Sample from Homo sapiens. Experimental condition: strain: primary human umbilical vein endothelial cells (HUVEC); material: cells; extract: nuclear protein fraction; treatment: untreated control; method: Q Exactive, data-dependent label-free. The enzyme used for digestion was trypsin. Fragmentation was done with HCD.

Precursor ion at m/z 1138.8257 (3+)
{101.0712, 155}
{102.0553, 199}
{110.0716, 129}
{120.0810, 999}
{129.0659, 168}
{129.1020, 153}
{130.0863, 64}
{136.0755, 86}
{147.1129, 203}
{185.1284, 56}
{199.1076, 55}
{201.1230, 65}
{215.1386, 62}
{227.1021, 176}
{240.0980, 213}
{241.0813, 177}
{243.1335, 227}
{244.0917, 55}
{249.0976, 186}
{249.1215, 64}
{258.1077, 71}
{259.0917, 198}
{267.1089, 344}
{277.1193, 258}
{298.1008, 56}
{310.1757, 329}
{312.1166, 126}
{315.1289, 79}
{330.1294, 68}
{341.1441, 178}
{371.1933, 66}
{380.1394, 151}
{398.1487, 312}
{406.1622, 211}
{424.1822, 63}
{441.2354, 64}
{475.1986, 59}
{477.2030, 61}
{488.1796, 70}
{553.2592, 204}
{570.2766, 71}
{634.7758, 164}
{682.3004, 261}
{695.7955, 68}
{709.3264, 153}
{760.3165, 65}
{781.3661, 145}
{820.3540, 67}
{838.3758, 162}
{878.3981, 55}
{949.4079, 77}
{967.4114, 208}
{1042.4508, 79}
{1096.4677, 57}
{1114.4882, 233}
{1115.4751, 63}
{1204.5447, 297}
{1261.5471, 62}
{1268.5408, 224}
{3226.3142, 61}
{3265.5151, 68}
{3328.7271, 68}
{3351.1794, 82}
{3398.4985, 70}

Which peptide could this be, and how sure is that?
EHMPTLEEFFEEAIEQADPENM[Oxidation]VENEYK [99%]

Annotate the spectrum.
147.1129	y1
310.1757	y2
553.2592	y4
682.3004	y5
781.3661	y6
1042.4508	y8
1268.5408	y10
634.7758	y10(2+)
267.1089	b2
398.1487	b3
709.3264	b6
838.3758	b7
967.4114	b8
1114.4882	b9
1261.5471	b10
695.7955	b11(2+)
760.3165	b12(2+)
129.1020	y1-18
130.0863	y1-17
1204.5447	y10-64
249.0976	b2-18
380.1394	b3-18
820.3540	b7-18
949.4079	b8-18
475.1986	b8-18(2+)
1096.4677	b9-18
102.0553	a1
185.1284	int AI
199.1076	int PT
215.1386	int TL
227.1021	int PE
240.0980	int EQ-18
241.0813	int EE-18
243.1335	int LE
244.0917	int EN
249.1215	int EF-28
258.1077	int EQ
259.0917	int EE
277.1193	int EF
312.1166	int EEA-18
315.1289	int QAD
330.1294	int EEA
341.1441	int PEN
371.1933	int IEQ
406.1622	int EEF
424.1822	int EFF
441.2354	int PTLE
488.1796	int PENM[Oxidation]
570.2766	int PTLEE
101.0712	Imm-Q
110.0716	Imm-H
120.0810	Imm-F
136.0755	Imm-Y

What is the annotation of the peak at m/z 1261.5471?
It is b10 at m/z 1261.5471: the first 10 residues (EHMPTLEEFF), charge 1+.

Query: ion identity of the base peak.
The identity of the m/z 120.0810 peak is Imm-F: the immonium ion of phenylalanine.